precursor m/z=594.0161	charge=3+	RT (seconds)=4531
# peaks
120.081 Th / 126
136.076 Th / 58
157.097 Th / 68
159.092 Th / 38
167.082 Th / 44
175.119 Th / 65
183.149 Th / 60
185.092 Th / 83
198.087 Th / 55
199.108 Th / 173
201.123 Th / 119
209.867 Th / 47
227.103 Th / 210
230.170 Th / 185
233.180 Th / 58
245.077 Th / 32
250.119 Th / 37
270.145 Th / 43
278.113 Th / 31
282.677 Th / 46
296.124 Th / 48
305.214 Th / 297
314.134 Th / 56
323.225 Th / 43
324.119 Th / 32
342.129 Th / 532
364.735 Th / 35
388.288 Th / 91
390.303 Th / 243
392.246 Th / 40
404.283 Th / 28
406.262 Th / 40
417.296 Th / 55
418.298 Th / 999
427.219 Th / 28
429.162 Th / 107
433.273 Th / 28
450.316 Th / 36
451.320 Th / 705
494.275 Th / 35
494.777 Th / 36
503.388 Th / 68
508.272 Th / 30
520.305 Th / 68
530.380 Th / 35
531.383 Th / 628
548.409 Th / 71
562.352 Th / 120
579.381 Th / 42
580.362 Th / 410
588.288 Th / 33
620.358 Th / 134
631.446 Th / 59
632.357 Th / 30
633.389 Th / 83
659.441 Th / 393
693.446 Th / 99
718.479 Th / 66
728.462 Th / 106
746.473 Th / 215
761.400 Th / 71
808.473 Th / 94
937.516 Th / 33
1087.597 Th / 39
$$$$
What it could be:
1. [TMTpro]-LIQSPEDLEK[TMTpro], very strong
Chemical formula: C67[13C]14H136N14[15N]4O25
Mass error: -0.6 ppm
Matched intensity: 74%
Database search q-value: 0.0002
Precursor neutral mass: 1779.026 Da
Order not shown by the fragments: none
Fragment ions: 157.097 is int. SP-CO, 167.082 is int. SP-H2O, 185.092 is int. SP, 199.108 is int. PE-CO, 227.103 is int. PE, 245.077 is int. ED, 296.124 is int. SPE-H2O, 305.214 is intact tag, 314.134 is int. SPE, 324.119 is int. PED-H2O, 342.129 is int. PED, 390.303 is a(1), 418.298 is b(1), 429.162 is int. SPED, 451.320 is y(1), 503.388 is a(2), 531.383 is b(2), 562.352 is y(2)-H2O, 580.362 is y(2), 631.446 is a(3), 659.441 is b(3), 693.446 is y(3), 718.479 is a(4), 728.462 is b(4)-H2O, 746.473 is b(4), 808.473 is y(4), 937.516 is y(5), 1087.597 is b(7)

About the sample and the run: In terms of species, the sample is from Rattus norvegicus. Sample conditions: strain: Wistar (RjHan:WI), male; material: liver; fraction: 2. Digestion of the proteins employed trypsin. These are HCD spectra acquired on Q Exactive HF.